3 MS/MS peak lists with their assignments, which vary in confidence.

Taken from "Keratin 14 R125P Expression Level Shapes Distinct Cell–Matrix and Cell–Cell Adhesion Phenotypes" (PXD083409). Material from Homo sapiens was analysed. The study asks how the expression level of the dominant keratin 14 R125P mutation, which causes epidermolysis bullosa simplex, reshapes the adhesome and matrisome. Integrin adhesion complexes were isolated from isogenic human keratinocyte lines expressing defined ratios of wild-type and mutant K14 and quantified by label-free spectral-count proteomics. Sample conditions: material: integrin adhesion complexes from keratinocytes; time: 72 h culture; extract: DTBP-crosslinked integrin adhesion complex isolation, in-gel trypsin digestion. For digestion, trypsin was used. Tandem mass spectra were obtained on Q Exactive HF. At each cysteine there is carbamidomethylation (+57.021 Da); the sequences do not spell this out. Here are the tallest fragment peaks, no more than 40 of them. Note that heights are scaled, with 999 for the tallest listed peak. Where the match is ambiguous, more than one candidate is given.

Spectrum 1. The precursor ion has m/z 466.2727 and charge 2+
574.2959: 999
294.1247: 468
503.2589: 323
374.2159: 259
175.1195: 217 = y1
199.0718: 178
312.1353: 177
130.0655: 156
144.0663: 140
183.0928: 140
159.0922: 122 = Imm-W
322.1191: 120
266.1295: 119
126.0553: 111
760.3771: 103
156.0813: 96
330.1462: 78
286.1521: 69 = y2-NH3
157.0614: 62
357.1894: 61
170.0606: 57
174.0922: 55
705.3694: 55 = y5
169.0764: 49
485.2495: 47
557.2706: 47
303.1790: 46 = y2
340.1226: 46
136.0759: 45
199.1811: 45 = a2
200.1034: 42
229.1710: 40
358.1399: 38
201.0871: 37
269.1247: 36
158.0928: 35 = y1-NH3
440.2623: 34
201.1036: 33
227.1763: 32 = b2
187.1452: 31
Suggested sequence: LLLW[Oxidation]SQR - very low, 35%

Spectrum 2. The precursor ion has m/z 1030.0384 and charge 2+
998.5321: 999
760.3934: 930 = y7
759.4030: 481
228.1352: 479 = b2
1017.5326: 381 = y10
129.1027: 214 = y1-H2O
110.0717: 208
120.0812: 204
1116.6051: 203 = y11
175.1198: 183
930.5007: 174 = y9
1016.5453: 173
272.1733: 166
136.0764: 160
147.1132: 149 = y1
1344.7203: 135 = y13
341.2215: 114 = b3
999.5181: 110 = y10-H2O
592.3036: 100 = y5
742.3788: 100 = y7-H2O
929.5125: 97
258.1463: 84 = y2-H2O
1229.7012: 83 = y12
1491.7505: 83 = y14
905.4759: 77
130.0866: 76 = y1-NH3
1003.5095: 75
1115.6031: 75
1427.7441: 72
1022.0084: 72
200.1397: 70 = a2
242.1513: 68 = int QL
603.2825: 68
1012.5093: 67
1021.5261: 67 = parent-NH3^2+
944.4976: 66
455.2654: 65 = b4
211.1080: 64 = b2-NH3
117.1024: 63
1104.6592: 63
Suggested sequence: VQLNLM[Oxidation]DLVSGIPATQSQ[Deamidated]K - medium, 70% or VQLNLM[Oxidation]DLVSGIPATQ[Deamidated]SQK - very low, 25%
Same sequence; the site is what is uncertain.
Protein match: Laminin subunit beta-3 (LAMB3, Q13751)

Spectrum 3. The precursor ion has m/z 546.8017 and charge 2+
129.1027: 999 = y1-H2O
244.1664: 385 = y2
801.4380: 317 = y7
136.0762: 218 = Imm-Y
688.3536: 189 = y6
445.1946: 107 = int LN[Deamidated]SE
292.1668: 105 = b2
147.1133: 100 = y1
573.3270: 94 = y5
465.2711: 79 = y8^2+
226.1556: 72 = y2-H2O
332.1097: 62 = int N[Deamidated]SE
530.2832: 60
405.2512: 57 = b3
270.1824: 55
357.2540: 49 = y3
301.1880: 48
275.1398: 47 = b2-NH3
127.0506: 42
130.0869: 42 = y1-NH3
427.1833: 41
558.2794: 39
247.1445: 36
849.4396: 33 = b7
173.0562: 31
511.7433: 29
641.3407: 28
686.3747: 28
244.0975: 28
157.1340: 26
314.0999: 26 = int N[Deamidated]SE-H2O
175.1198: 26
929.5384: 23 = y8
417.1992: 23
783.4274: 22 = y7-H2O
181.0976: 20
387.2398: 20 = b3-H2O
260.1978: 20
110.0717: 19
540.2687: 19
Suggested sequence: YKLN[Deamidated]SELPK - high, 99%
Modifications: deamidation on N4 | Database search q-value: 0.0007 | Protein match: Laminin subunit alpha-3 (LAMA3, Q16787) | Order taken from the database: S5-E6